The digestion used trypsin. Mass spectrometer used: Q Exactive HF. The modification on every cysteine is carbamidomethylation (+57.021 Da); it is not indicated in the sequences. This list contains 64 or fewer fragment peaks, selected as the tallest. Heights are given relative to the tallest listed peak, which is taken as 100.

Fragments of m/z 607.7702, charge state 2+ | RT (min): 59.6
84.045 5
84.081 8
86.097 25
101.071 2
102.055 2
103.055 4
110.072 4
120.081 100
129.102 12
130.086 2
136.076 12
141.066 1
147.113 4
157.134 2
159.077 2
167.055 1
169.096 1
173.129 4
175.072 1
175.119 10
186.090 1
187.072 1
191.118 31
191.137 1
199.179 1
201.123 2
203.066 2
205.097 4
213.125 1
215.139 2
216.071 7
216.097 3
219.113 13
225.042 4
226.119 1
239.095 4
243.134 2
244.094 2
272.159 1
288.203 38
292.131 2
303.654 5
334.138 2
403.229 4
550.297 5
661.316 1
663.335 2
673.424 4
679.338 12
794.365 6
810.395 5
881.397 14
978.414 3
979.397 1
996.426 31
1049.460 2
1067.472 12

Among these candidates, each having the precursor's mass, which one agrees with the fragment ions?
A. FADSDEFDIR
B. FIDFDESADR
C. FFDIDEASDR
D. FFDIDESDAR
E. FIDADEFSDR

Candidate A. The counts of b and y ions that match are 11 for A, 2 for B, 2 for C, 2 for D and 2 for E.

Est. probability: 0.99
Annotation: Imm-E-H2O 84.045 | Imm-L/I 86.097 | Imm-E 102.055 | Imm-F 120.081 | int AD-CO 159.077 | int DS-CO 175.072 | y1 175.119 | int AD 187.072 | a2 191.118 | int DS 203.066 | b2 219.113 | y2 288.203 | b3 334.138 | y3 403.229 | y4 550.297 | y5 679.338 | y6 794.365 | y7 881.397 | y8-H2O 978.414 | y8-NH3 979.397 | y8 996.426 | y9-H2O 1049.460 | y9 1067.472